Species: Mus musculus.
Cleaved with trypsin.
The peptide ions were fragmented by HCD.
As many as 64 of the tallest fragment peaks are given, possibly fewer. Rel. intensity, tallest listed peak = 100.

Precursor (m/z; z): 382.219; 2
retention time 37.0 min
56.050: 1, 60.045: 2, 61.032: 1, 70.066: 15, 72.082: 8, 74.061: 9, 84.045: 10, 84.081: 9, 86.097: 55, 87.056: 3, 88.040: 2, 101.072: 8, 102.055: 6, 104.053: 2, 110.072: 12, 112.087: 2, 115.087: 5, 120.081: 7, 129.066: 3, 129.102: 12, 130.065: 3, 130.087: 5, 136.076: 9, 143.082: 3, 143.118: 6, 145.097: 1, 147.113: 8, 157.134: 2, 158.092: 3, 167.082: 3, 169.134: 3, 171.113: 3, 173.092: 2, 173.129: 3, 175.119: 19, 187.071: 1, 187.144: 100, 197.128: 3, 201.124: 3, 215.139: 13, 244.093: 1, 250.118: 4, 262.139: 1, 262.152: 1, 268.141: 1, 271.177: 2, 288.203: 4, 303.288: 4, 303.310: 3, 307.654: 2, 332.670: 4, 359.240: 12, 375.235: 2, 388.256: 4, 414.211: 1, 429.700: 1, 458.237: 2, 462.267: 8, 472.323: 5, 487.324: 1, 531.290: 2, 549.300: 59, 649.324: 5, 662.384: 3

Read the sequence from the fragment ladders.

The precursor sits at m/z 382.219 with charge 2+, so the neutral mass is 762.423 Da.

The y series goes from the C-terminus, and its starting value is water plus a proton (19.018):
y1 175.119: +156.101 = R
y2 288.203: +113.084 = L/I
y3 375.235: +87.032 = S
y4 462.267: +87.032 = S
y5 549.300: +87.033 = S
y6 662.384: +113.084 = L/I
Last y -> MH+ (whole peptide): 101.05 = T

The spectrum matches TLSSSLR, whose calculated mass is 762.424 Da. The ladders do not distinguish L from I.

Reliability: 99%
Fragment matches: y1 175.119, y2 288.203, y3 375.235, y4 462.267, y5 549.300, y6 662.384, b2 215.139, y1-NH3 158.092, y2-NH3 271.177, y5-H2O 531.290, b2-H2O 197.128, a1 74.061, a2 187.144, LS-CO internal 173.129, LS internal 201.124, immonium S 60.045, immonium L/I 86.097, immonium R-NH3 112.087